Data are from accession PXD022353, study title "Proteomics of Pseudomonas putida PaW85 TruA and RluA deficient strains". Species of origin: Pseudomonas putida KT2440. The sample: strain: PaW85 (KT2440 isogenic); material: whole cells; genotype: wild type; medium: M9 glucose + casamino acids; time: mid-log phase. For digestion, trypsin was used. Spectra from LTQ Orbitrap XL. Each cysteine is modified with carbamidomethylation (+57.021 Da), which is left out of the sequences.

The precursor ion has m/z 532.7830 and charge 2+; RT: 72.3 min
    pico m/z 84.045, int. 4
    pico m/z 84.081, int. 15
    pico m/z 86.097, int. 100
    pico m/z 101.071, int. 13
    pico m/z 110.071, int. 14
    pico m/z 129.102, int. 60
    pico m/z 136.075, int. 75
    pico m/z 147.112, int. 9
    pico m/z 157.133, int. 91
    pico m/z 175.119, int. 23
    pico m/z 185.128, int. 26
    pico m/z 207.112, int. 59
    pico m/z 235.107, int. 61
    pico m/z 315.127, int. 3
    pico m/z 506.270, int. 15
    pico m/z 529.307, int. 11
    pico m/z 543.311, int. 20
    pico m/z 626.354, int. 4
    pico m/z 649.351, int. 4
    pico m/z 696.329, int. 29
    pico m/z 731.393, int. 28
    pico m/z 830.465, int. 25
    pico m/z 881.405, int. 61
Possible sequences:
  YAVSTPEAVK, 0.90
Elemental formula: C48H77N11O16; Precursor error: -3.3 ppm; Intensity explained: 48%; Bonds covered: 4 of 9; Protein: Hydrolase (PP_1126, Q88NS8); Location: 632-641; Organism: Pseudomonas putida; Precursor neutral mass: 1063.551 Da; Order not fixed by the main ion series: Y1-A2, S4-T5, P6-V9
Matched peaks:
84.045: imm E-H2O
84.081: imm K-NH3
129.102: y1-H2O+
136.075: imm Y
147.112: y1+
207.112: a2+
235.107: b2+
543.311: y5+
626.354: y6-H2O+
731.393: y7+
830.465: y8+